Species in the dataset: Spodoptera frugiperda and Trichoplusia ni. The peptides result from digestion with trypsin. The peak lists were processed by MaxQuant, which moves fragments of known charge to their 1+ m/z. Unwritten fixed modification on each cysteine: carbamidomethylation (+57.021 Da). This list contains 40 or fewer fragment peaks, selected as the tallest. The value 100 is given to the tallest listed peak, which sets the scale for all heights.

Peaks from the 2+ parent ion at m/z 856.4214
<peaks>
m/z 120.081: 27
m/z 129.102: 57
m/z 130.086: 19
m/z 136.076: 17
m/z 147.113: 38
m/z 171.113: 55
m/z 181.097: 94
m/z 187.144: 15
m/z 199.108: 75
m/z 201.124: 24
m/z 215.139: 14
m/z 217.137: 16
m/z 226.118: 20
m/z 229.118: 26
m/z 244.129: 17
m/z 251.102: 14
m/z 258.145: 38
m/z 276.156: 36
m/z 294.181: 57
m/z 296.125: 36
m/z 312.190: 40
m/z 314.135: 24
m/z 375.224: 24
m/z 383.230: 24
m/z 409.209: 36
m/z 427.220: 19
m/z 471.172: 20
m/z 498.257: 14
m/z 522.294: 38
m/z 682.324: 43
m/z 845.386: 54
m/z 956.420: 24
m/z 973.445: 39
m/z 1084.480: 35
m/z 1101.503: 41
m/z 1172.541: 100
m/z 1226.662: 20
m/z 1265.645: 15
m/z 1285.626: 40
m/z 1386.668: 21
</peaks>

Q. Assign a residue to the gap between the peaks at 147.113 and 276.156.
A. Here the gap is 129.043, a match for glutamate (E) with its residue mass of 129.043.

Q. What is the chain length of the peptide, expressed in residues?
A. Number of residues: 14.

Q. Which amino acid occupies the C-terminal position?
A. K (lysine).

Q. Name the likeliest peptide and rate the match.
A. IDPTLAQQYCFVEK (99%)

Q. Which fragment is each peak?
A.
y1	147.113
y2	276.156
y3	375.224
y4	522.294
y5	682.324
y6	845.386
y7	973.445
y8	1101.503
y9	1172.541
y10	1285.626
y11	1386.668
b2	229.118
b4	427.220
y1-H2O	129.102
y1-NH3	130.086
y2-H2O	258.145
y7-NH3	956.420
y8-NH3	1084.480
b4-H2O	409.209
a2	201.124
internal PT-CO	171.113
internal PT-H2O	181.097
internal TL-CO	187.144
internal PT	199.108
internal TL	215.139
internal PTL-H2O	294.181
internal DPT-H2O	296.125
internal PTL	312.190
internal DPT	314.135
internal PTLA	383.230
internal YCF	471.172
imm. F	120.081
imm. Y	136.076

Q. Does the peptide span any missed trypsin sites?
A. There are none.